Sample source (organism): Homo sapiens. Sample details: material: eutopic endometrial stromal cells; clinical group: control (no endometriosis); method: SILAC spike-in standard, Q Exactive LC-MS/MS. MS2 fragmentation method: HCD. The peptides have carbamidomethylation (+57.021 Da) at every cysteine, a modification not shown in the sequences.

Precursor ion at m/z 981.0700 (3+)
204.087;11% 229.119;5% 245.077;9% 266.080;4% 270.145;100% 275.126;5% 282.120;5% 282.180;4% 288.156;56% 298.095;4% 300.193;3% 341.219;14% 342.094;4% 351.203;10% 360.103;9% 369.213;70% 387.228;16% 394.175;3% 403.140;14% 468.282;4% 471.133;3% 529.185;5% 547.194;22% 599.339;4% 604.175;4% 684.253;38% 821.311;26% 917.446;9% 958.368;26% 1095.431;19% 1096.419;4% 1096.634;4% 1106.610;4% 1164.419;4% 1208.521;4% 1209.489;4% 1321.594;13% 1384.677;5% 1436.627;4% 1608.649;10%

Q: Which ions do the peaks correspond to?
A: y2 at 266.080 | y3 at 403.140 | y5 at 547.194 | y6 at 684.253 | y7 at 821.311 | y8 at 958.368 | y9 at 1095.431 | y10 at 1208.521 | y11 at 1321.594 | y12 at 1436.627 | b3 at 288.156 | b4 at 387.228 | y5-H2O at 529.185 | b3-H2O at 270.145 | b4-H2O at 369.213 | b5-H2O at 468.282 | int. VE at 229.119 | int. ED at 245.077 | int. HH at 275.126 | int. HGS at 282.120 | int. VTV-H2O at 282.180 | int. HC at 298.095 | int. VTV at 300.193 | int. EDD-H2O at 342.094 | int. EDD at 360.103

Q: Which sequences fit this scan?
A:
  SVTVVEDDEDEDGDDLLHHHHGSHCS (almost certain)

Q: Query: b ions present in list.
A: b3 and b4.

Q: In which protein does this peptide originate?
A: Prelamin-A/C (LMNA, P02545), residues 546 to 571.